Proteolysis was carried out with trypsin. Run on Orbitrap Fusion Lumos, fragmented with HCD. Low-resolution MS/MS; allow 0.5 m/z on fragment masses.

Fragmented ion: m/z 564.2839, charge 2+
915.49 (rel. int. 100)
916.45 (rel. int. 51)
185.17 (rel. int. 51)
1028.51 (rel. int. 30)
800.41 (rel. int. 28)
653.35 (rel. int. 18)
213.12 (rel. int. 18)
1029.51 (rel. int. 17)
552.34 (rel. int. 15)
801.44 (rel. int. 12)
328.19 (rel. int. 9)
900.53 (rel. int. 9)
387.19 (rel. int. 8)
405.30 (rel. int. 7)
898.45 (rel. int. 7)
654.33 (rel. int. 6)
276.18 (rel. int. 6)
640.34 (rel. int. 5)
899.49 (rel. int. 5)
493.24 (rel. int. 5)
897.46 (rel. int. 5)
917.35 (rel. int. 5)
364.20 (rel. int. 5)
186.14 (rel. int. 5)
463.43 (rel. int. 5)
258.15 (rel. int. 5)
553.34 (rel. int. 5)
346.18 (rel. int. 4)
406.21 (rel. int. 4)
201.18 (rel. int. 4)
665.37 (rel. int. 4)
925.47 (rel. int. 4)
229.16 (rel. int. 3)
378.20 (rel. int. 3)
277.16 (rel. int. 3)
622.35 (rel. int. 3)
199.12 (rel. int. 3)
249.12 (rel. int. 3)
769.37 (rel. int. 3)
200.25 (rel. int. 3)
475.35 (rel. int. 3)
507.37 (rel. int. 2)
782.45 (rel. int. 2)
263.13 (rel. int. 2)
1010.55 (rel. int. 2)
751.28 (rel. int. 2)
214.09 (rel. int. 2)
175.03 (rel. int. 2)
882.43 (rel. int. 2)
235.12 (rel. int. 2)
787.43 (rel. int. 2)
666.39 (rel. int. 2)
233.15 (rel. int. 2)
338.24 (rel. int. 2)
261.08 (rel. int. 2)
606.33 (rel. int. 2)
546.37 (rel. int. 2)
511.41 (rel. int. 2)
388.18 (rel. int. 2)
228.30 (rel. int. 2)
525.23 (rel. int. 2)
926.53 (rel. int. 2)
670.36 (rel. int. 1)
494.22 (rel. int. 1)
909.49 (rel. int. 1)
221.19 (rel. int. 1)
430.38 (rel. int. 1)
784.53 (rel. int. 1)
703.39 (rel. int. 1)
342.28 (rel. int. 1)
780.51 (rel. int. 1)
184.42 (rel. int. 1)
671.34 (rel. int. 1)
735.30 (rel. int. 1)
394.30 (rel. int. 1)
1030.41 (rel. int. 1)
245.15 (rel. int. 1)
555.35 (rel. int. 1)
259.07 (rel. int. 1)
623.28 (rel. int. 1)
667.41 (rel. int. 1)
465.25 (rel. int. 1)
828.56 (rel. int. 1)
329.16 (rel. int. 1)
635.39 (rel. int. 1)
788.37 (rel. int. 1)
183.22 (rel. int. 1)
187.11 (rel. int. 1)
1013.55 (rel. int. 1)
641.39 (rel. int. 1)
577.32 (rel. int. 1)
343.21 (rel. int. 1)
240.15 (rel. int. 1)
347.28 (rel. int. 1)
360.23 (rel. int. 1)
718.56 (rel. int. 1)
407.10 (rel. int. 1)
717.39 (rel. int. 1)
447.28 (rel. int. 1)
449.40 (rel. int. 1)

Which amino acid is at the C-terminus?
It is lysine (K).

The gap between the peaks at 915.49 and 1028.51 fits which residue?
Observed difference: 113.02. Matching residue: leucine or isoleucine (L/I). Residue mass: 113.08.

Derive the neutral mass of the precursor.
1126.553 Da = 2 × (m/z − 1.00728).

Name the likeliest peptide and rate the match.
VLDFTFEEK
Conf.: confident

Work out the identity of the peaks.
| m/z | ion |
|---|---|
| 276.18 | y2 |
| 405.30 | y3 |
| 552.34 | y4 |
| 653.35 | y5 |
| 800.41 | y6 |
| 915.49 | y7 |
| 1028.51 | y8 |
| 213.12 | b2 |
| 328.19 | b3 |
| 475.35 | b4 |
| 258.15 | y2-H2O |
| 387.19 | y3-H2O |
| 782.45 | y6-H2O |
| 897.46 | y7-H2O |
| 898.45 | y7-NH3 |
| 1010.55 | y8-H2O |
| 185.17 | a2 |
| 553.34 | y4 iso1 |
| 654.33 | y5 iso1 |
| 801.44 | y6 iso1 |
| 916.45 | y7 iso1 |
| 1029.51 | y8 iso1 |

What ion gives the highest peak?
m/z 915.49 = y7; the last 7 residues (DFTFEEK), charge 1+.

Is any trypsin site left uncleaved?
No.

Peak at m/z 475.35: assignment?
m/z 475.35 is labelled b4, which refers to the first 4 residues (VLDF), charge 1+.